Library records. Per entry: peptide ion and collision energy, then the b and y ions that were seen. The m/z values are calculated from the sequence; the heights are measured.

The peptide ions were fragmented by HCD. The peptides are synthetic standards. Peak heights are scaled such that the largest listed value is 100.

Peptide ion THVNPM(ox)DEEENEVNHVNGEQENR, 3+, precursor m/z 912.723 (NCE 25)
(175.1190, 4) <y1>
(239.1139, 100) <b2>
(289.1619, 9) <y2>
(338.1823, 72) <b3>
(418.2045, 2) <y3>
(452.2252, 54) <b4>
(541.7523, 5) <y9 2+>
(546.2631, 5) <y4>
(598.7738, 7) <y10 2+>
(648.3080, 3) <y11 2+>
(656.7592, 1) <b11 2+>
(675.3057, 2) <y5>
(696.3134, 2) <b6>
(721.2805, 6) <b12 2+>
(732.3271, 10) <y6>
(769.8508, 3) <y13 2+>
(811.3403, 4) <b7>
(834.3721, 3) <y14 2+>
(846.3701, 21) <y7>
(896.3656, 9) <b15 2+>
(945.4385, 10) <y8>
(945.8998, 7) <b16 2+>
(963.4146, 5) <y16 2+>
(1082.4973, 5) <y9>
(1094.4458, 1) <y18 2+>
(1095.9532, 2) <b19 2+>
(1142.9722, 22) <y19 2+>
(1196.5403, 7) <y10>
(1199.9937, 16) <y20 2+>
(1249.5278, 13) <y21 2+>
(1295.6086, 2) <y11>

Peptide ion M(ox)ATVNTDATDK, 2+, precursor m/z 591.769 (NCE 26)
(147.1128, 4) <y1>
(219.0798, 100) <b2>
(262.1397, 7) <y2>
(320.1275, 25) <b3>
(363.1874, 8) <y3>
(382.6747, 1) <y7 2+>
(419.1959, 7) <b4>
(432.2089, 2) <y8 2+>
(434.2245, 13) <y4>
(482.7327, 4) <y9 2+>
(518.2513, 1) <y10 2+>
(533.2388, 5) <b5>
(549.2515, 12) <y5>
(634.2865, 1) <b6>
(650.2991, 21) <y6>
(749.3134, 3) <b7>
(764.3421, 73) <y7>
(820.3505, 1) <b8>
(863.4105, 52) <y8>
(921.3982, 1) <b9>
(964.4582, 75) <y9>
(1035.4952, 11) <y10>

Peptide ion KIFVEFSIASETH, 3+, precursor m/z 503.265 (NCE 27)
(156.0768, 32) <y1>
(237.1032, 1) <y4 2+>
(242.1863, 2) <b2>
(257.1244, 18) <y2>
(272.6217, 8) <y5 2+>
(309.1865, 2) <b5 2+>
(329.1638, 7) <y6 2+>
(372.6798, 2) <y7 2+>
(382.7207, 2) <b6 2+>
(386.1670, 8) <y3>
(389.2547, 2) <b3>
(426.2367, 7) <b7 2+>
(446.2140, 2) <y8 2+>
(473.1991, 48) <y4>
(482.7787, 1) <b8 2+>
(488.3231, 7) <b4>
(518.2973, 1) <b9 2+>
(544.2361, 100) <y5>
(617.3657, 23) <b5>
(657.3203, 17) <y6>
(744.3522, 11) <y7>
(764.4341, 16) <b6>
(851.4662, 35) <b7>
(891.4207, 2) <y8>
(964.5502, 8) <b8>
(1035.5874, 1) <b9>

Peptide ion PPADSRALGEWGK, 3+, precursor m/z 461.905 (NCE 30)
(147.1128, 11) <y1>
(195.1128, 1) <b2>
(204.1343, 14) <y2>
(266.1499, 1) <b3>
(345.1845, 1) <y6 2+>
(381.1768, 14) <b4>
(390.2136, 15) <y3>
(497.7513, 8) <b10 2+>
(502.2696, 43) <y9 2+>
(519.2562, 2) <y4>
(559.7831, 8) <y10 2+>
(576.2776, 5) <y5>
(590.7909, 3) <b11 2+>
(595.3016, 19) <y11 2+>
(619.3016, 5) <b12 2+>
(624.3100, 2) <b6>
(643.8280, 100) <y12 2+>
(760.3988, 1) <y7>
(994.4952, 2) <b10>
(1003.5320, 3) <y9>
(1118.5588, 1) <y10>
(1189.5961, 1) <y11>

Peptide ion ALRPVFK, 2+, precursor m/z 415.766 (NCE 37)
(147.1128, 63) <y1>
(185.1284, 13) <b2>
(219.6448, 1) <b4 2+>
(294.1812, 24) <y2>
(341.2296, 95) <b3>
(380.2474, 2) <y6 2+>
(393.2496, 2) <y3>
(438.2823, 17) <b4>
(490.3024, 8) <y4>
(537.3508, 100) <b5>
(646.4035, 11) <y5>
(684.4191, 19) <b6>
(759.4875, 9) <y6>

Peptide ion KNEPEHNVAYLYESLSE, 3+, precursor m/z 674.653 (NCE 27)
(148.0604, 38) <y1>
(235.0925, 100) <y2>
(348.1765, 4) <y3>
(368.1747, 1) <b6 2+>
(372.1878, 2) <b3>
(425.1961, 6) <b7 2+>
(435.2086, 3) <y4>
(474.7303, 8) <b8 2+>
(510.2489, 11) <b9 2+>
(564.2512, 1) <y5>
(591.7805, 26) <b10 2+>
(598.2831, 1) <b5>
(648.3226, 61) <b11 2+>
(712.8383, 2) <y12 2+>
(727.3145, 1) <y6>
(729.8542, 34) <b12 2+>
(735.3420, 2) <b6>
(777.3596, 1) <y13 2+>
(794.3755, 32) <b13 2+>
(837.8915, 37) <b14 2+>
(840.3986, 1) <y7>
(849.3849, 1) <b7>
(894.4336, 12) <b15 2+>
(937.9496, 6) <b16 2+>
(948.4534, 3) <b8>
(1019.4905, 4) <b9>
(1182.5538, 3) <b10>
(1295.6378, 4) <b11>

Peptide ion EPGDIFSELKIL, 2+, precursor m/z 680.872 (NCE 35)
(132.1019, 34) <y1>
(227.1026, 6) <b2>
(245.1860, 65) <y2>
(373.2809, 100) <y3>
(399.1510, 8) <b4>
(486.3650, 28) <y4>
(512.2351, 12) <b5>
(615.4076, 7) <y5>
(659.3035, 6) <b6>
(702.4396, 28) <y6>
(746.3356, 15) <b7>
(849.5081, 26) <y7>
(875.3781, 11) <b8>
(962.5921, 6) <y8>
(988.4622, 9) <b9>
(1134.6405, 6) <y10>

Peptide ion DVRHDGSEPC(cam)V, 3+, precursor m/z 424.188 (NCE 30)
(118.0863, 34) <y1>
(215.1026, 3) <b2>
(278.1169, 7) <y2>
(340.6592, 6) <b6 2+>
(371.2037, 3) <b3>
(375.1697, 13) <y3>
(384.1752, 18) <b7 2+>
(448.6965, 100) <b8 2+>
(497.2229, 52) <b9 2+>
(508.2627, 5) <b4>
(577.2382, 6) <b10 2+>
(623.2896, 7) <b5>
(680.3110, 6) <b6>
(767.3431, 5) <b7>
(896.3857, 33) <b8>

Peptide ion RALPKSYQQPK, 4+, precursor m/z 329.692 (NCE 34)
(147.1128, 19) <y1>
(228.1455, 100) <b2>
(244.1656, 50) <y2>
(327.2083, 5) <b6 2+>
(341.2296, 42) <b3>
(566.3773, 21) <b5>
(653.4093, 5) <b6>
(750.3781, 9) <y6>

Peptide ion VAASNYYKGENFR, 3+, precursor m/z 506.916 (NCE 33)
(171.1128, 49) <b2>
(175.1190, 17) <y1>
(242.1499, 13) <b3>
(283.1401, 3) <y4 2+>
(322.1874, 4) <y2>
(329.1819, 2) <b4>
(375.6983, 2) <y6 2+>
(457.2299, 8) <y7 2+>
(538.7616, 17) <y8 2+>
(565.2729, 5) <y4>
(595.7831, 18) <y9 2+>
(622.2944, 56) <y5>
(639.2991, 41) <y10 2+>
(674.8177, 100) <y11 2+>
(710.3362, 85) <y12 2+>
(750.3893, 26) <y6>
(913.4526, 27) <y7>
(1076.5160, 7) <y8>
(1190.5588, 2) <y9>

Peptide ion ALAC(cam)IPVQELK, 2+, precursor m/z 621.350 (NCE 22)
(147.1128, 3) <y1>
(185.1284, 25) <b2>
(256.1656, 13) <b3>
(260.1969, 4) <y2>
(357.2133, 1) <y6 2+>
(389.2395, 3) <y3>
(413.7553, 1) <y7 2+>
(416.1962, 18) <b4>
(493.7706, 10) <y8 2+>
(517.2980, 3) <y4>
(529.2803, 55) <b5>
(529.2892, 55) <y9 2+>
(585.8312, 4) <y10 2+>
(616.3665, 1) <y5>
(626.3331, 1) <b6>
(713.4192, 100) <y6>
(725.4014, 1) <b7>
(826.5033, 20) <y7>
(853.4600, 1) <b8>
(982.5026, 2) <b9>
(986.5339, 19) <y8>
(1057.5710, 22) <y9>
(1095.5867, 1) <b10>

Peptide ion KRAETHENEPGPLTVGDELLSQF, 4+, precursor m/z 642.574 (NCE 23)
(166.0863, 100) <y1>
(294.1448, 10) <y2>
(381.1768, 10) <y3>
(449.5531, 12) <b12 3+>
(487.2478, 5) <b13 3+>
(494.2609, 5) <y4>
(520.9304, 19) <b14 3+>
(572.9603, 9) <b16 3+>
(596.7889, 5) <b10 2+>
(607.3450, 7) <y5>
(611.3026, 5) <b17 3+>
(625.2996, 26) <b11 2+>
(654.3168, 14) <b18 3+>
(692.0115, 13) <b19 3+>
(729.7062, 7) <b20 3+>
(730.3680, 36) <b13 2+>
(736.3876, 8) <y6>
(758.7169, 7) <b21 3+>
(780.8919, 25) <b14 2+>
(801.4031, 12) <b22 3+>
(830.4261, 11) <b15 2+>
(858.9368, 5) <b16 2+>
(908.4360, 7) <y8>
(980.9716, 14) <b18 2+>
(1007.5044, 8) <y9>
(1037.5137, 11) <b19 2+>

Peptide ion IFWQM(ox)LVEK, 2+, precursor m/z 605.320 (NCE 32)
(147.1128, 21) <y1>
(261.1598, 33) <b2>
(276.1554, 18) <y2>
(375.2238, 11) <y3>
(382.2046, 1) <y6 2+>
(447.2391, 3) <b3>
(475.2442, 27) <y7 2+>
(488.3079, 10) <y4>
(548.7784, 12) <y8 2+>
(635.3433, 30) <y5>
(722.3331, 6) <b5>
(763.4019, 52) <y6>
(949.4811, 100) <y7>
(1096.5496, 25) <y8>